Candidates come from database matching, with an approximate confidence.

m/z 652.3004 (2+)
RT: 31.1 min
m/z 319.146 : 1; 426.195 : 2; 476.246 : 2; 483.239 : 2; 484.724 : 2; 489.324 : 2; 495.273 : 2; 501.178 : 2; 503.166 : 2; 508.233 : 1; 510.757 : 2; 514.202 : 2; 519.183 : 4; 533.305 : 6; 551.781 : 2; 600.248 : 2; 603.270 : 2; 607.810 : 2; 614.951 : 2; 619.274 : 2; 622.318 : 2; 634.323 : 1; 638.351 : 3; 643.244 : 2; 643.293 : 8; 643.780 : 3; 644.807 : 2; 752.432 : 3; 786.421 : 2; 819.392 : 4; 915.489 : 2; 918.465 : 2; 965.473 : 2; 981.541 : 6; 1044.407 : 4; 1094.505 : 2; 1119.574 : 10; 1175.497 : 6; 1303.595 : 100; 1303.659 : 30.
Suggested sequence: KDC[Carbamidomethyl]DFSFSGLK, probable
Modifications: carbamidomethylation on C3 | Elemental formula: C57H86N14O19S | Error: -4.0 ppm | Cleavages seen: 4 of 10 | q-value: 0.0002 | From protein: tRNA N6-adenosine threonylcarbamoyltransferase (tsaD, Q9ABZ9) | Position in protein: 216-226 | Species: Caulobacter vibrioides | Measured neutral mass: 1302.586 Da | Residues whose order the peaks leave open: D2-D4, S6-G9, L10-K11
Labelled peaks: 638.35 y6, 1175.50 y10, 519.18 b4, 1044.41 b9, 533.31 y5-H2O, 501.18 b4-H2O, 514.20 b9-NH3^2+, 643.29 precursor-H2O^2+, 643.78 precursor-NH3^2+, 1303.60 precursor

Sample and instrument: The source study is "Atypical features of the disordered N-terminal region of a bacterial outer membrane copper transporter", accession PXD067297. The sample was prepared from Caulobacter vibrioides NA1000. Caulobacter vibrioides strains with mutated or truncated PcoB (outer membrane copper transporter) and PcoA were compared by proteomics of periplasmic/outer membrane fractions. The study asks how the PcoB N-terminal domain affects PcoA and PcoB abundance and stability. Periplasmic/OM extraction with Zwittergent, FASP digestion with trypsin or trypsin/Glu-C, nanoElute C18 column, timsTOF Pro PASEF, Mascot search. The proteins were cleaved with trypsin. Measured on timsTOF Pro.